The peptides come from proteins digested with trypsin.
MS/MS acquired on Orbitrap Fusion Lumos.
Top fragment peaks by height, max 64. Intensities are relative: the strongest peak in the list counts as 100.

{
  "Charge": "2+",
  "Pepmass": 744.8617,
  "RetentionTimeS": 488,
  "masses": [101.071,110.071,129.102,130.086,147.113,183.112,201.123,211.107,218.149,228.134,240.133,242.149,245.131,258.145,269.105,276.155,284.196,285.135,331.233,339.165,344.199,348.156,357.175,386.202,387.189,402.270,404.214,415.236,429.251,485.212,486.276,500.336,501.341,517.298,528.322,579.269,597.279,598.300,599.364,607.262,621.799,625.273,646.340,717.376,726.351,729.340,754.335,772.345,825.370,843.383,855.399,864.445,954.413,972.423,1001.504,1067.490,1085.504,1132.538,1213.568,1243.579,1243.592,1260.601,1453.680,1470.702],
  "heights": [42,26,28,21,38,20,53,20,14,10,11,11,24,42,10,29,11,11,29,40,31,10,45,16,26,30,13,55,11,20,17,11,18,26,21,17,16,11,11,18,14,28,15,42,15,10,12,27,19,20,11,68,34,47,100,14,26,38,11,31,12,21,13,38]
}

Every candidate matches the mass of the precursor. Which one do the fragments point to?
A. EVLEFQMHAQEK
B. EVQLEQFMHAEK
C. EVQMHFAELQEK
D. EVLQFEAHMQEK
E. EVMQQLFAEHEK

C; EVQMHFAELQEK. Matched ions (b and y): 6 for A, 6 for B, 17 for C, 6 for D and 5 for E.

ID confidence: secure
Peaks accounted for:
147.113 → y1
276.155 → y2
404.214 → y3
517.298 → y4
646.340 → y5
717.376 → y6
864.445 → y7
1001.504 → y8
1132.538 → y9
1260.601 → y10
357.175 → b3
625.273 → b5
772.345 → b6
843.383 → b7
972.423 → b8
1085.504 → b9
1213.568 → b10
129.102 → y1-H2O
130.086 → y1-NH3
258.145 → y2-H2O
386.202 → y3-H2O
387.189 → y3-NH3
1243.579 → y10-NH3
621.799 → y10-H2O++
211.107 → b2-H2O
339.165 → b3-H2O
607.262 → b5-H2O
754.335 → b6-H2O
825.370 → b7-H2O
954.413 → b8-H2O
1067.490 → b9-H2O
201.123 → a2
597.279 → a5
228.134 → internal VQ
242.149 → internal LQ
269.105 → internal MH
285.135 → internal HF
348.156 → internal FAE
485.212 → internal HFAE
101.071 → immonium Q
110.071 → immonium H